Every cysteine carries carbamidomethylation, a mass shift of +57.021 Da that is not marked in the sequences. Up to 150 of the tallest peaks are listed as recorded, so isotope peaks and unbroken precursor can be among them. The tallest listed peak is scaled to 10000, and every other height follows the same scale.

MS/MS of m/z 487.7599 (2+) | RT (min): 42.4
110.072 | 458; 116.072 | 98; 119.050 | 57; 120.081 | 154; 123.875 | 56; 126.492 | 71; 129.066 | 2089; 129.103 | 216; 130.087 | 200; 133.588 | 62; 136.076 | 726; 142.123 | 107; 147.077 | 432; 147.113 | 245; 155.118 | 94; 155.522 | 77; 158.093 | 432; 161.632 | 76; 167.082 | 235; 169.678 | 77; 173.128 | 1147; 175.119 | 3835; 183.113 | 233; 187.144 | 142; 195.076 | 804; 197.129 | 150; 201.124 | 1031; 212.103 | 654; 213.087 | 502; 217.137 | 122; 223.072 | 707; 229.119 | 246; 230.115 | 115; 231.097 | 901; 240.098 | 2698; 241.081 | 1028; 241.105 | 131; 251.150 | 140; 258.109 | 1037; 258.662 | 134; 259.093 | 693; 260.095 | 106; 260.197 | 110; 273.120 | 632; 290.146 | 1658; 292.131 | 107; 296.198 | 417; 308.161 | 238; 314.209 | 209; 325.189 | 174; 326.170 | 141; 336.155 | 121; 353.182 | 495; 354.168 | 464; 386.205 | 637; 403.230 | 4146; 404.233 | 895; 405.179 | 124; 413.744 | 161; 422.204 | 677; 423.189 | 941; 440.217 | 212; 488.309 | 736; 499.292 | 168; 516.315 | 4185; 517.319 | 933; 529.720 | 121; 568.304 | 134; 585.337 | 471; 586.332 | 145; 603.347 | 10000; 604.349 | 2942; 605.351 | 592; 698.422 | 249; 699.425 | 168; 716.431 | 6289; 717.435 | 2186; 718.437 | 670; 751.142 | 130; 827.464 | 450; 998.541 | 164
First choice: EQLSLLDR selected as M+1
Assignment confidence: 0.85
Close rivals: EQ(deam)LSLLDR (confidence 0.05)
Modifications: none; Monoisotopic mass: 972.5240 Da; Backbone bonds with an ion: 6 of 7; Protein match: Alpha-1-antichymotrypsin (SERPINA3, P01011); Residues: 145-152; Organism: Homo sapiens; Order taken from the database: E1-Q2
Peak identities (top candidate): 175.119 [y1 +R], 290.146 [y2 +D], 403.230 [y3 +L], 516.315 [y4 +L], 258.662 [y4^2], 603.347 [y5 +S], 716.431 [y6 +L], 258.109 [b2 +EQ], 158.093 [y1-17], 273.120 [y2-17], 386.205 [y3-17], 499.292 [y4-17], 585.337 [y5-18], 698.422 [y6-18], 827.464 [y7-17], 413.744 [y7-18^2], 240.098 [b2-18], 241.081 [b2-17], 353.182 [b3-18], 354.168 [b3-17], 440.217 [b4-18], 230.115 [a2], 173.128 [internal LS-28], 183.113 [internal LS-18], 201.124 [internal LS], 229.119 [internal LD], 296.198 [internal LSL-18], 314.209 [internal LSL], 404.233 [y3 13C], 517.319 [y4 13C], 604.349 [y5 13C], 605.351 [y5 13C2], 699.425 [y6-18 13C], 717.435 [y6 13C], 718.437 [y6 13C2]

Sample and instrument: Taxon: Homo sapiens. Digestion: trypsin. Method used for fragmentation: HCD.